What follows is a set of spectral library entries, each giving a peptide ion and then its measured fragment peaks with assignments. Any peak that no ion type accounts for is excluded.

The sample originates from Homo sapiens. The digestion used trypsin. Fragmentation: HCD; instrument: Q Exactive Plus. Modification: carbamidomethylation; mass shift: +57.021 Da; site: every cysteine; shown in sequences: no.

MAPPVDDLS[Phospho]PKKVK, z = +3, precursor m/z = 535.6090
104.053 383 immonium M
129.102 999 y_1-H2O
130.086 225 y_1-NH3
147.113 286 y_1
175.090 590 a_2
203.084 195 b_2
246.181 180 y_2
300.215 73 y_5 2+
312.156 121 internal-PVD
374.275 71 y_3
391.269 187 y_7-H3PO4 2+
409.205 98 internal-PPVD
427.182 171 internal-PVDD
506.294 75 y_9-H3PO4 2+
524.234 231 internal-PPVDD
555.829 93 y_10-H3PO4 2+
599.424 126 y_5
604.356 432 y_11-H3PO4 2+
652.880 199 y_12-H3PO4 2+
781.529 69 y_7-H3PO4
1011.577 132 y_9-H3PO4
How sure: 99%

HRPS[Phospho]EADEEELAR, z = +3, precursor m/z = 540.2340
102.055 455 immonium E
110.072 919 immonium H
112.087 55 immonium R-NH3
158.092 190 y_1-NH3
175.119 951 y_1
229.129 78 y_2-NH3
230.624 561 b_4-H3PO4 2+
241.082 94 internal-EE-H2O
245.077 141 internal-DE
246.156 439 y_2
259.092 160 internal-EE
277.141 499 b_2-NH3
279.613 84 b_4 2+
294.167 913 b_2
295.145 999 b_5-H3PO4 2+
330.664 285 b_6-H3PO4 2+
344.134 57 b_5 2+
359.240 612 y_3
379.652 68 b_6 2+
388.177 919 b_7-H3PO4 2+
437.165 181 b_7 2+
452.698 89 b_8-H3PO4 2+
460.240 84 b_4-H3PO4
470.274 54 y_4-H2O
488.282 691 y_4
507.574 164 p-H3PO4 3+
507.913 171 p-H3PO4 3+ isotope
534.227 49 p-H2O 3+
581.737 74 b_10-H3PO4 2+
589.280 266 b_5-H3PO4
599.310 157 y_5-H2O
617.323 661 y_5
638.288 62 b_11-H3PO4 2+
692.326 168 y_12-H3PO4 2+
728.357 213 y_6-H2O
746.364 418 y_6
775.340 190 b_7-H3PO4
861.394 407 y_7
932.428 82 y_8
How sure: 99%

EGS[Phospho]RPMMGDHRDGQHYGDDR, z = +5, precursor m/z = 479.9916
102.055 44 a_1
104.053 367 immonium M
110.072 999 immonium H
112.087 232 immonium R-NH3
136.076 483 immonium Y
157.108 58 y_1-H2O
158.092 68 y_1-NH3
169.061 47 b_2-H2O
175.119 610 y_1
254.159 45 internal-RP
290.146 989 y_2
381.662 137 y_6 2+
405.173 45 y_3
409.194 39 internal-DHR
452.533 450 y_11 3+
462.193 588 y_4
466.212 43 internal-GDHR
474.200 66 y_8 2+
490.878 52 y_12 3+
492.163 282 b_4-H2O
509.880 121 y_13 3+
553.562 126 y_14 3+
589.210 210 b_5-H2O
625.257 473 y_5
678.291 64 y_11 2+
720.252 43 b_6-H2O
762.313 51 y_6
How sure: 99%

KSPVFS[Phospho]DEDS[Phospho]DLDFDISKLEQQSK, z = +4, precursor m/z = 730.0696
101.071 188 immonium Q
102.055 231 immonium E
120.081 985 immonium F
129.102 999 y_1-H2O
130.086 83 y_1-NH3
147.112 127 y_1
167.081 75 internal-SP-H2O
169.133 406 internal-PV-CO
185.092 93 internal-SP
197.128 261 internal-PV
198.123 95 b_2-H2O
199.107 144 b_2-NH3
201.123 119 internal-IS
216.134 276 b_2
229.118 79 internal-DL
234.145 177 y_2
235.107 137 internal-DF-CO
245.076 77 internal-DE
263.103 99 internal-DF
284.160 104 internal-SPV
344.194 84 y_3-H2O
372.188 72 b_7-H3PO4 2+
378.129 166 internal-DFD
412.258 90 b_4
474.259 114 y_8 2+
490.262 124 y_4
530.805 108 y_9 2+
588.322 113 y_10 2+
601.294 98 y_5-H2O
619.307 149 y_5
661.853 199 y_11 2+
719.363 408 y_12 2+
732.389 211 y_6
743.369 105 b_7-H3PO4
775.908 140 y_13 2+
860.479 102 y_7
925.448 96 y_16-H3PO4 2+
947.510 233 y_8
How sure: 98%